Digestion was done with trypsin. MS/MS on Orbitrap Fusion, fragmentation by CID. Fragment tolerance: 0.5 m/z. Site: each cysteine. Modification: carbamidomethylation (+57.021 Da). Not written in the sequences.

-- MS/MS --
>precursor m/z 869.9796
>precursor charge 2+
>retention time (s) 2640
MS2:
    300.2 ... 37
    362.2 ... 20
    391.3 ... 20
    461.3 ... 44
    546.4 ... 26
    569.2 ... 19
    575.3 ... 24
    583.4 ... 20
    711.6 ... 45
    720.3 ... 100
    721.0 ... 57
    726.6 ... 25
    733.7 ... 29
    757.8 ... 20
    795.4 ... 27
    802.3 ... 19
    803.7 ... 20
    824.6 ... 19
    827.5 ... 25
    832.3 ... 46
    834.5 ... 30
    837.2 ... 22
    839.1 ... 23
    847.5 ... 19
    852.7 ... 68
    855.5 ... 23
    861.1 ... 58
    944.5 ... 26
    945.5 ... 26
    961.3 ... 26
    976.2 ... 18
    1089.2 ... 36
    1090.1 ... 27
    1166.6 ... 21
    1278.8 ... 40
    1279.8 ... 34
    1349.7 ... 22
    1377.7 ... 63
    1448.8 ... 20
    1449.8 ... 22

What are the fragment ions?
b3 = 300.2 | y4 = 362.2 | y5 = 461.3 | b11^2 = 583.4 | y14-H2O^2 = 711.6 | y14^2 = 720.3 | b7 = 795.4 | y16^2 = 834.5 | y9 = 847.5 | precursor-H2O^2 = 861.1 | y10 = 944.5 | b12 = 1278.8 | b12 M+1 = 1279.8 | a13 = 1349.7 | b13 = 1377.7 | b14 = 1448.8 | b14 M+1 = 1449.8

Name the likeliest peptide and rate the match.
- ALDNPQRPMAAIVAGSK, 99%

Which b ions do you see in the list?
b3, b7, b11, b12, b13 and b14.

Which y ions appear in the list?
y4, y5, y9, y10, y14 and y16.